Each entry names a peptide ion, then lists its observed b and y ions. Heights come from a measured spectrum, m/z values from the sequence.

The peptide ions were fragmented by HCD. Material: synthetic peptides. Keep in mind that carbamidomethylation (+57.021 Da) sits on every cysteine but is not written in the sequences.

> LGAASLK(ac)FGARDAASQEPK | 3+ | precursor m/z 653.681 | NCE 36
147.1128 15 y1
171.1128 55 b2
242.1499 28 b3
244.1656 100 y2
313.1870 3 b4
501.2667 2 y4
565.2834 11 y11²⁺
588.2988 3 y5
638.8177 22 y12²⁺
659.3359 7 y6
723.8704 31 y13²⁺
730.3730 6 y7
780.4125 23 y14²⁺
823.9285 57 y15²⁺
859.4470 27 y16²⁺
894.9656 14 y17²⁺
923.4763 48 y18²⁺
1129.5596 6 y11
1276.6281 10 y12
1446.7335 8 y13

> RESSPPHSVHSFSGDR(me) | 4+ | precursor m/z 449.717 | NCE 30
189.1346 31 y1
279.1375 11 b5²⁺
286.1510 3 b2
298.1454 2 y5²⁺
361.1830 21 y3
372.1844 24 b10³⁺
373.1830 6 b3
396.1934 16 b7²⁺
401.1951 22 b11³⁺
410.1908 14 y7²⁺
439.7094 34 b8²⁺
446.2180 3 y12³⁺
448.2150 90 y4
450.2180 28 b12³⁺
460.2150 100 b4
489.2436 13 b9²⁺
503.2411 8 y9²⁺
536.5781 2 b15³⁺
557.2678 3 b5
557.7731 21 b10²⁺
571.7705 27 y10²⁺
595.2834 30 y5
601.2891 9 b11²⁺
620.2969 17 y11²⁺
668.8233 2 y12²⁺
682.3155 32 y6
791.3795 2 b7
819.3744 13 y7
918.4428 7 y8
977.4799 11 b9
1005.4749 11 y9

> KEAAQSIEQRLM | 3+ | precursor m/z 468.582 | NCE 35
150.0583 18 y1
258.1448 5 b2
263.1424 3 y2
264.6425 9 b5²⁺
308.1585 5 b6²⁺
329.1819 9 b3
400.2191 18 b4
419.2435 10 y3
493.2511 2 b9²⁺
528.2776 16 b5
547.3021 51 y4
571.3016 7 b10²⁺
615.3097 35 b6
676.3447 100 y5
728.3937 4 b7
789.4287 8 y6
876.4608 7 y7

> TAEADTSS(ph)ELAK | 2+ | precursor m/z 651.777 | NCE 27
147.1128 17 y1
173.0921 100 b2
218.1499 14 y2
302.1347 36 b3
331.2340 9 y3
373.1718 9 b4
488.1987 10 b5
501.2130 5 y9²⁺
565.7343 12 y10²⁺
714.3069 17 y6
815.3546 17 y7
930.3816 42 y8
1001.4187 63 y9
1130.4613 35 y10

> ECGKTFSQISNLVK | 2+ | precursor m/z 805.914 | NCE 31
147.1128 43 y1
246.1812 46 y2
290.0805 33 b2
347.1020 10 b3
359.2653 14 y3
469.7055 3 b8²⁺
473.3082 14 y4
475.1969 11 b4
526.2475 8 b9²⁺
560.3402 51 y5
569.7635 3 b10²⁺
576.2446 24 b5
626.7850 11 b11²⁺
632.8666 14 y11²⁺
661.3774 30 y12²⁺
673.4243 24 y6
683.3270 22 b12²⁺
723.3130 13 b6
741.3927 41 y13²⁺
801.4828 16 y7
810.3451 6 b7
888.5149 59 y8
938.4036 10 b8
1035.5834 60 y9
1051.4877 11 b9
1136.6310 100 y10
1138.5198 5 b10
1252.5626 10 b11
1264.7260 6 y11
1321.7474 30 y12
1365.6467 8 b12
1464.7151 5 b13

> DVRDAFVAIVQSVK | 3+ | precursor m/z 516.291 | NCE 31
147.1128 15 y1
246.1812 5 y2
333.2133 14 y3
337.2158 5 y6²⁺
402.2060 6 b7²⁺
437.7245 5 b8²⁺
461.2718 22 y4
557.2678 20 b5
560.3402 79 y5
673.4243 50 y6
704.3362 100 b6
744.4614 73 y7
803.4046 43 b7
843.5298 9 y8
874.4418 33 b8
987.5258 7 b9

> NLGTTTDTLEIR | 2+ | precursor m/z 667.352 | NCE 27
175.1190 9 y1
228.1343 48 b2
285.1557 13 b3
288.2030 15 y2
386.2034 8 b4
417.2456 6 y3
474.7535 2 y8²⁺
487.2511 1 b5
525.2773 2 y9²⁺
530.3297 5 y4
610.3301 7 y11²⁺
631.3774 15 y5
746.4043 28 y6
847.4520 48 y7
948.4996 38 y8
1049.5474 23 y9
1106.5688 100 y10